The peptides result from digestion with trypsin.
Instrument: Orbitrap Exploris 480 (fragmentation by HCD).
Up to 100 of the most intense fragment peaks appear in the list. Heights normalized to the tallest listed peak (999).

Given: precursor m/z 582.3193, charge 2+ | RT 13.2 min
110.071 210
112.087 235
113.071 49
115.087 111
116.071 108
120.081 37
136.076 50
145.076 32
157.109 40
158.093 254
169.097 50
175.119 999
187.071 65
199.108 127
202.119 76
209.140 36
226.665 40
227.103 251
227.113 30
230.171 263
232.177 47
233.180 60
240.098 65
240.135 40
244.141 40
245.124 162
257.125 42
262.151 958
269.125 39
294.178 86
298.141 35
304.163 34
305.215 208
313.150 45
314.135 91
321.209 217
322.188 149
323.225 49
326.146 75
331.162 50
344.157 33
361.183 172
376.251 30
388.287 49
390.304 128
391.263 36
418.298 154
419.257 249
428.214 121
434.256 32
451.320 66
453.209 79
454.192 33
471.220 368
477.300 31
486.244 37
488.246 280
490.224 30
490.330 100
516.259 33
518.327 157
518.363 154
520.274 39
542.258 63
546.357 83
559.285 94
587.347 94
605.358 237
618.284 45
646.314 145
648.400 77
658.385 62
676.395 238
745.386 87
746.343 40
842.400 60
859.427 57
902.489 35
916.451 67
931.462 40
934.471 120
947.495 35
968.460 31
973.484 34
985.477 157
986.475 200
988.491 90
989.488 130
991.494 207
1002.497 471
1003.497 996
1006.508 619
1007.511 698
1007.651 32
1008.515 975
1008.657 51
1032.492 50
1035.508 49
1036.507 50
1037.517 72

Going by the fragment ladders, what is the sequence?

The neutral mass calculated from the precursor m/z 582.3193 and charge 2+ is 1162.624 Da.

y series, C-terminal end first, starting from the mass of water plus a proton (19.018):
y1 175.119: +156.101 = R
y2 262.151: +87.032 = S
y4 488.246: +226.095 = perhaps E + P (order unknown)
y5 559.285: +71.039 = A
y6 646.314: +87.029 = S
y7 745.386: +99.072 = V
Intact peptide (MH+) less the final y ion: 418.25 = N with the terminal +304.21

b ladder as read from the N-terminus, with a proton (1.007) as the base:
b1 419.257: +418.250 = N with the terminal +304.21
b2 518.327: +99.070 = V
b3 605.358: +87.031 = S
b4 676.395: +71.037 = A
b6 902.489: +226.094 = perhaps E + P (order unknown)
Last b -> MH+ - H2O (whole peptide): 243.13 = perhaps R + S (order unknown)

From these steps alone: (+304.21)-NVSA[226.094 Da]SR.

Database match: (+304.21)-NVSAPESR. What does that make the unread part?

- PE: calculated 226.095, observed 226.094
Total: 1162.627 Da calculated, 1162.624 Da from the precursor.

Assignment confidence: very strong, 99%
Peak identities: imm R-NH3 at 112.087; y1-H2O at 157.109; y1-NH3 at 158.093; y1 at 175.119; y2-H2O at 244.141; y2-NH3 at 245.124; y2 at 262.151; internal APE at 298.141; cleaved tag at 305.215; internal PES at 314.135; a1 at 391.263; b1 at 419.257; y4-NH3 at 471.220; y4 at 488.246; a2 at 490.330; b2 at 518.327; y5-NH3 at 542.258; y5 at 559.285; b3-H2O at 587.347; b3 at 605.358; y6 at 646.314; a4 at 648.400; b4-H2O at 658.385; b4 at 676.395; y7 at 745.386; b6 at 902.489